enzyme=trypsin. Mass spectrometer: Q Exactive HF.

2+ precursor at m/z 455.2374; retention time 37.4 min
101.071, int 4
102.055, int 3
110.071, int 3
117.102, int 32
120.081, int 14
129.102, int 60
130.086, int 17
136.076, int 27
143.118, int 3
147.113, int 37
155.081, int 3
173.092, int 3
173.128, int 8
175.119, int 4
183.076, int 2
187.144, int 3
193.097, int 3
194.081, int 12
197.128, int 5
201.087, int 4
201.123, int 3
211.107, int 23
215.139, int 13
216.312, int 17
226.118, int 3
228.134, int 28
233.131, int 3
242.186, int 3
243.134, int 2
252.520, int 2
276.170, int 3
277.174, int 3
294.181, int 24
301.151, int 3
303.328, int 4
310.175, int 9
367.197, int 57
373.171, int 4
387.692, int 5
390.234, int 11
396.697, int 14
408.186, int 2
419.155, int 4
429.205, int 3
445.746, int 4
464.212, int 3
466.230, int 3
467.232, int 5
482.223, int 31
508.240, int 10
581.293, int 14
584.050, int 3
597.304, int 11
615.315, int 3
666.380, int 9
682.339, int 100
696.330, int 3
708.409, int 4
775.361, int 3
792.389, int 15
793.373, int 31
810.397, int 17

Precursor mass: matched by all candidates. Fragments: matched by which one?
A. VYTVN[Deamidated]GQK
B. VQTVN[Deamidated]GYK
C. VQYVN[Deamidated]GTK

Select B (VQTVN[Deamidated]GYK). b and y ion matches: 2 for A, 8 for B and 4 for C.

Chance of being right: 0.99
Labelled peaks: [(101.071, "imm. Q"), (129.102, "y(1)-18"), (130.086, "y(1)-17"), (136.076, "imm. Y"), (147.113, "y(1)"), (173.128, "int. TV-28"), (201.123, "int. TV"), (211.107, "b(2)-17"), (228.134, "b(2)"), (310.175, "y(2)"), (367.197, "y(3)"), (373.171, "int. TVN[Deamidated]G"), (396.697, "y(7)-18^2"), (464.212, "y(4)-18"), (482.223, "y(4)"), (581.293, "y(5)"), (682.339, "y(6)"), (792.389, "y(7)-18"), (793.373, "y(7)-17"), (810.397, "y(7)")]